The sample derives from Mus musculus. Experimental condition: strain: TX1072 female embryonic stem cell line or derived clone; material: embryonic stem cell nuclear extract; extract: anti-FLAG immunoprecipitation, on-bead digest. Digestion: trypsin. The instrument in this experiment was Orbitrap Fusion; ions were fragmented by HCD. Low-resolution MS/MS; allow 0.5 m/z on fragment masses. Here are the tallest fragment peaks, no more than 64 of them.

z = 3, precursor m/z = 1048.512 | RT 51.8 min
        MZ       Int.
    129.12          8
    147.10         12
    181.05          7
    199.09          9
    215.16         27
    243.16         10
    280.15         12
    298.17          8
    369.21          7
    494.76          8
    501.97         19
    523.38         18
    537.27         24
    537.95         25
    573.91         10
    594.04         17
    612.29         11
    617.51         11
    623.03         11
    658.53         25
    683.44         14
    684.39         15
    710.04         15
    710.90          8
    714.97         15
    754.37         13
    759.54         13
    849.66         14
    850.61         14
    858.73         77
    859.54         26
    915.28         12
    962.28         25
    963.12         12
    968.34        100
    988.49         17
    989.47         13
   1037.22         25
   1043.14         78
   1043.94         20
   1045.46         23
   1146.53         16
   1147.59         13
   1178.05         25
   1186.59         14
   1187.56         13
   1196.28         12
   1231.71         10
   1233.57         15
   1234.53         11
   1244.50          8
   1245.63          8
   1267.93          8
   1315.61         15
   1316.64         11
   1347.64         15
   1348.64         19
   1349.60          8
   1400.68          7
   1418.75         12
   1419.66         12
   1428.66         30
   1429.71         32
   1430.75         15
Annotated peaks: 147.10: y(1) +K | 612.29: y(6) | 683.44: y(7) +A | 754.37: y(8) +A | 988.49: y(10) +PH | 1045.46: y(11) +G | 523.38: y(11)(2+) | 1146.53: y(12) +T | 573.91: y(12)(2+) | 1233.57: y(13) +S | 617.51: y(13)(2+) | 1347.64: y(14) +N | 1418.75: y(15) +A | 710.04: y(15)(2+) | 759.54: y(16)(2+) +V | 858.73: y(18)(2+) +PT | 915.28: y(19)(2+) +L | 243.16: b(2) +EI | 1244.50: b(10) | 623.03: b(10)(2+) | 1315.61: b(11) +A | 658.53: b(11)(2+) | 1428.66: b(12) +L | 714.97: b(12)(2+) | 129.12: y(1)-18 | 1186.59: b(22)-18(2+) | 215.16: a(2) | 989.47: y(10) M+1 | 1147.59: y(12) M+1 | 1234.53: y(13) M+1 | 1245.63: b(10) M+1 | 1316.64: b(11) M+1 | 1419.66: y(15) M+1 | 1429.71: b(12) M+1
Rank 1: EIPQAERYQEALPTVANSTGPHAASCFGAK
Probability correct: 99%
PTMs: none
Monoisotopic mass: 3142.5142 Da
Share of listed intensity explained: 49%
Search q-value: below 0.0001
Measured neutral mass: 3142.514 Da
Residues the ladder does not order: E1-I2, P3-E10, P13-T14, P21-H22, S25-A29